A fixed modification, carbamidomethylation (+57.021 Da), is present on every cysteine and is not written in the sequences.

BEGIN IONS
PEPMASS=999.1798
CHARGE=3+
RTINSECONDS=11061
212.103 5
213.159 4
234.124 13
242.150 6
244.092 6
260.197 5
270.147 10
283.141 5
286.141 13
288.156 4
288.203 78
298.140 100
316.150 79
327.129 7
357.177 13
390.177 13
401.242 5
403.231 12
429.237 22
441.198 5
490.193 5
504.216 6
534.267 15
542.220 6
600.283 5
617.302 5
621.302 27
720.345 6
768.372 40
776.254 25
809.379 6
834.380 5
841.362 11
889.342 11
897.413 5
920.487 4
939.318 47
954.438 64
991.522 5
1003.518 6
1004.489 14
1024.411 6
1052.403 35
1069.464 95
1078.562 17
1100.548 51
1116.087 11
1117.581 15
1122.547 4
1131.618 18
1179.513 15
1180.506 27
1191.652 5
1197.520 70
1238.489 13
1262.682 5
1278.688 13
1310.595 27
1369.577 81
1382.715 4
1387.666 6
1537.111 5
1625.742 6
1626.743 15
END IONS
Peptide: GLTLGGQKCSVIRDSLLQDGEFSMDLR (strong, 90%)
PTMs: only the fixed ones | Chemical formula: C126H211N37O43S2 | Monoisotopic mass: 2994.4903 Da | Precursor mass error: +9.1 ppm | Share of listed intensity explained: 55% | Protein match: Profilin-1 (PFN1, P07737) | Location: 63-89 | Organism: Homo sapiens
What each peak is: 288.20 [y2], 298.14 [int DSL-H2O], 316.15 [int DSL], 357.18 [int LQD], 403.23 [y3], 429.24 [int DSLL], 534.27 [y4], 621.30 [y5], 768.37 [y6], 897.41 [y7], 954.44 [y8], 1069.46 [y9], 1179.51 [y10-H2O], 1180.51 [y10-NH3], 1197.52 [y10], 1310.60 [y11], 1625.74 [y14]

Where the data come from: The origin of the sample is Homo sapiens. Recorded for this sample: material: colon mucosa biopsy; clinical group: rheumatoid arthritis, gastrointestinal healthy; method: label-free LC-MS/MS, Q Exactive Plus, positive DDA. Ion dissociation was performed by HCD.